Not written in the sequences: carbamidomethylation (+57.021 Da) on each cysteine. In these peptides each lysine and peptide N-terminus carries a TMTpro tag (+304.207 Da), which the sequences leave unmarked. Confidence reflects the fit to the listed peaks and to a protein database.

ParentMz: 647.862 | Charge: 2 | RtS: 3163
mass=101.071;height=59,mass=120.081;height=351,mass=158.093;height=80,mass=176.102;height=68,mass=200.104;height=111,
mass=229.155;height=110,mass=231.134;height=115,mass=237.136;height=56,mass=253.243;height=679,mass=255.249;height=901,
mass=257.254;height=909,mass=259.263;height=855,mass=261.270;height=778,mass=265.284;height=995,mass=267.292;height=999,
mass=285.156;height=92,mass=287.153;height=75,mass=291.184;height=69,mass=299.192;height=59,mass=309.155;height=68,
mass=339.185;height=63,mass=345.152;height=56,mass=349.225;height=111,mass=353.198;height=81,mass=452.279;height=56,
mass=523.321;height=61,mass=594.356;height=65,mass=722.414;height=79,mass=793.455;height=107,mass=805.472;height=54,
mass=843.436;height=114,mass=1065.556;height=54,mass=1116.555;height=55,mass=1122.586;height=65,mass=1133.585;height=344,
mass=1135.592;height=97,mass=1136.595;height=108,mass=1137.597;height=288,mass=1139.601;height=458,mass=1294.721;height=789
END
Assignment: FAAQAAQQR [0.90]
Modified residues: only the fixed ones; Matched intensity: 17%; Bond coverage: 5 of 8; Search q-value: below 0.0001; Protein: Copine-1 (LOC100756430, A0A9J7H1G1); Residues: 1327-1335; Measured neutral mass: 1293.709 Da
Annotation: 101.071 imm(Q), 120.081 imm(F), 158.093 y1-NH3, 452.279 b1, 523.321 b2, 594.356 b3, 722.414 b4, 793.455 b5, 843.436 y8, 1294.721 prec

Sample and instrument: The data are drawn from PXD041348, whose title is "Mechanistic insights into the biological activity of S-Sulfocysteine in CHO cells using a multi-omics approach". The specimen is from Cricetulus griseus. Sample conditions: run type: fraction series; strain: CHO-K1 GS; material: cells; extract: tryptic peptides, high pH reversed-phase fraction; fraction: fraction 3. The protease here was trypsin. Recorded on timsTOF Pro.